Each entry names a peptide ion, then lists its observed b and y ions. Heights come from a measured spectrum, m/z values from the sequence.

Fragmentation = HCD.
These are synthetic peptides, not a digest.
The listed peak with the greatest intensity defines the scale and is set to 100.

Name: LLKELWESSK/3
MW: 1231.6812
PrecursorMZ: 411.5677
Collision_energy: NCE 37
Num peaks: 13
147.113 57 y1
227.175 9 b2
234.145 62 y2
321.177 100 y3
355.270 4 b3
450.219 58 y4
484.313 26 b4
503.764 9 y8++
597.397 7 b5
636.299 29 y5
749.383 19 y6
878.425 26 y7
1006.520 3 y8

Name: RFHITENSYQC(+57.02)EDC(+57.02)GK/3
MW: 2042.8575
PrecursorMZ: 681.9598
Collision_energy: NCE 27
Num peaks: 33
147.113 14 y1
204.134 15 y2
221.121 5 b3++
277.664 9 b4++
328.187 16 b5++
364.165 30 y3
384.636 8 y6++
392.709 24 b6++
441.236 38 b3
448.665 11 y7++
449.730 51 b7++
479.192 22 y4
493.246 84 b8++
530.197 13 y8++
554.320 28 b4
574.778 12 b9++
608.234 29 y5
638.807 24 b10++
655.367 11 b5
718.822 6 b11++
768.265 100 y6
783.344 6 b12++
784.410 30 b6
840.857 6 b13++
896.324 82 y7
898.453 20 b7
985.485 23 b8
1059.387 40 y8
1146.419 18 y9
1148.548 25 b9
1260.462 10 y10
1276.607 8 b10
1490.552 6 y12

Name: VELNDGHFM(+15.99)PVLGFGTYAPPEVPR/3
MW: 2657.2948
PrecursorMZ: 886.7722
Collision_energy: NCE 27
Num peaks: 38
229.118 8 b2
272.172 7 y2
299.171 2 y5++
342.202 2 b3
347.698 36 y6++
371.240 4 y3
383.216 2 y7++
530.232 5 b9++
578.758 4 b10++
597.336 8 y5
628.294 9 b6
684.834 5 b12++
694.388 100 y6
713.345 7 b13++
765.425 36 y7
786.879 4 b14++
800.430 1 y15++
815.390 3 b15++
865.914 5 b16++
912.421 3 b8
928.489 20 y8
947.446 1 b17++
982.964 4 b18++
1029.536 8 y9
1059.456 18 b9
1086.558 20 y10
1102.036 2 y20++
1156.509 2 b10
1159.057 2 y21++
1215.599 3 y22++
1233.626 3 y11
1255.578 9 b11
1290.648 13 y12
1368.662 8 b12
1403.732 6 y13
1425.683 6 b13
1572.752 2 b14
1964.921 1 b18

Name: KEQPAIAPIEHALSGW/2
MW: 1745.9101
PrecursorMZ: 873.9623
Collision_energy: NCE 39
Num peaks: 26
205.097 51 y1
258.145 47 b2
262.119 40 y2
349.151 18 y3
386.203 100 b3
418.237 16 b8++
462.235 7 y4
483.256 5 b4
533.272 5 y5
539.301 8 b10++
554.293 19 b5
597.319 4 y11++
607.830 55 b11++
643.349 22 b12++
667.377 36 b6
670.331 47 y6
738.414 69 b7
799.373 12 y7
835.467 4 b8
948.551 22 b9
1009.510 33 y9
1077.594 70 b10
1080.547 15 y10
1193.631 4 y11
1214.653 4 b11
1361.721 8 y13

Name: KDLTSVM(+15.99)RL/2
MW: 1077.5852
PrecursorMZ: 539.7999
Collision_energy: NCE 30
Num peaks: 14
132.102 2 y1
244.129 27 b2
288.203 4 y2
357.213 23 b3
435.238 10 y3
458.261 8 b4
474.253 13 b8++
534.307 13 y4
545.293 5 b5
621.339 48 y5
644.361 3 b6
722.387 73 y6
835.471 65 y7
950.498 100 y8

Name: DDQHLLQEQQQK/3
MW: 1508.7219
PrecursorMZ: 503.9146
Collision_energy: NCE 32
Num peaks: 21
147.113 23 y1
231.061 17 b2
266.148 3 y4++
275.171 19 y2
305.135 6 b5++
361.677 6 b6++
403.230 14 y3
425.706 6 b7++
490.228 3 b8++
496.179 60 b4
531.289 26 y4
576.312 9 y9++
609.263 100 b5
660.331 71 y5
697.855 5 y11++
722.347 63 b6
788.390 23 y6
850.405 17 b7
901.474 7 y7
979.448 6 b8
1014.558 5 y8

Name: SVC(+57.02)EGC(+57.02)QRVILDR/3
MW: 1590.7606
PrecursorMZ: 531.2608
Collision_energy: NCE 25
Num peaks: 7
175.119 3 y1
187.108 11 b2
347.138 2 b3
530.290 1 y8++
558.801 14 y9++
623.322 17 y10++
703.337 100 y11++

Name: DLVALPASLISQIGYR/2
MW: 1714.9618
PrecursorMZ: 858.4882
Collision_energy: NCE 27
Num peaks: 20
175.119 1 y1
229.118 11 b2
328.187 25 b3
338.182 1 y2
395.204 5 y3
399.224 50 b4
508.288 3 y4
512.308 16 b5
602.838 16 y11++
636.346 2 y5
659.380 5 y12++
723.378 7 y6
836.462 6 y7
880.514 1 b9
949.547 3 y8
1036.579 5 y9
1107.616 3 y10
1204.668 100 y11
1317.753 6 y12
1388.790 6 y13

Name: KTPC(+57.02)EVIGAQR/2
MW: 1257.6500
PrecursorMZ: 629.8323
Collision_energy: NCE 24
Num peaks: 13
175.119 1 y1
230.150 13 b2
431.236 5 y4
466.735 2 y8++
515.261 100 y9++
544.320 5 y5
565.785 24 y10++
643.389 4 y6
772.431 4 y7
828.428 2 b7
932.462 3 y8
1029.515 49 y9
1130.562 7 y10

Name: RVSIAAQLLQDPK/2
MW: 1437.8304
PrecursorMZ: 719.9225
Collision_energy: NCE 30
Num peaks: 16
147.113 7 y1
244.166 100 y2
359.193 4 y3
363.716 1 b7++
420.259 2 b8++
456.293 1 b4
487.251 3 y4
527.330 2 b5
598.367 3 b6
600.335 2 y5
713.419 1 y6
726.426 6 b7
839.510 8 b8
952.594 7 b9
1080.652 8 b10
1195.679 82 b11

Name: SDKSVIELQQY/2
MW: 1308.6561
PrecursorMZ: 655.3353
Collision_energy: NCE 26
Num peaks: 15
182.081 66 y1
310.140 74 y2
436.740 16 b8++
438.198 26 y3
500.769 19 b9++
517.262 30 b5
551.282 14 y4
564.798 30 b10++
630.346 100 b6
680.325 20 y5
759.388 73 b7
793.409 11 y6
872.472 60 b8
1000.531 80 b9
1128.589 24 b10